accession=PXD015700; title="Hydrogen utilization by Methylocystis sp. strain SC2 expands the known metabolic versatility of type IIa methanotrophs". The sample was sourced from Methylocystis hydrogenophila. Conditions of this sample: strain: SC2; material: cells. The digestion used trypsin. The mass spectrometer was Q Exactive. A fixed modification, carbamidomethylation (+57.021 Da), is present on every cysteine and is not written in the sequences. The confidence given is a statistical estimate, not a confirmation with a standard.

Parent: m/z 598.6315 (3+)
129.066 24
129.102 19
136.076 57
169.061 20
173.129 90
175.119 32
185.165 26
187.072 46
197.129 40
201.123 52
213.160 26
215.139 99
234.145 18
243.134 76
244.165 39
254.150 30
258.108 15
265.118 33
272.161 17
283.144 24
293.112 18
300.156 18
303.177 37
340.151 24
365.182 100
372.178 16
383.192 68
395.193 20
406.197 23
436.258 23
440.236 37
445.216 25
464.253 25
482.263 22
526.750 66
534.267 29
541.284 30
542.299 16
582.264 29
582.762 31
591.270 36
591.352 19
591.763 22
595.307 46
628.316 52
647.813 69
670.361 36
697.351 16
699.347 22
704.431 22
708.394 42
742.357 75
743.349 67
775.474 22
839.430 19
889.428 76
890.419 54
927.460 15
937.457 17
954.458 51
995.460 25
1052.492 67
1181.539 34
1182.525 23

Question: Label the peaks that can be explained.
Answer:
- 129.066: internal-GA
- 136.076: imm Y
- 169.061: b(2)-H2O+
- 173.129: internal-TV-CO
- 175.119: y(1)+
- 185.165: internal-VL-CO
- 187.072: b(2)+
- 197.129: internal-LT-H2O
- 201.123: internal-TV
- 213.160: internal-VL
- 215.139: internal-LT
- 243.134: internal-LE
- 265.118: internal-EY-CO
- 272.161: a(3)+
- 293.112: internal-EY
- 300.156: b(3)+
- 303.177: y(3)+
- 383.192: b(4)-H2O+
- 406.197: internal-LEY
- 440.236: y(4)+
- 445.216: y(8)++
- 482.263: b(5)-H2O+
- 526.750: y(9)++
- 541.284: y(5)+
- 582.264: y(10)-H2O++
- 582.762: y(10)-NH3++
- 591.270: y(10)++
- 628.316: y(6)+
- 647.813: y(11)++
- 697.351: y(12)++
- 742.357: y(7)+
- 889.428: y(8)+
- 1052.492: y(9)+
- 1181.539: y(10)+

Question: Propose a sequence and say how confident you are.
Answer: EGLTVLEYFNSTHGAR [very strong, 99%]

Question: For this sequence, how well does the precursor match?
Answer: The calculated m/z comes out at 598.6321, for an error of -1.0 ppm.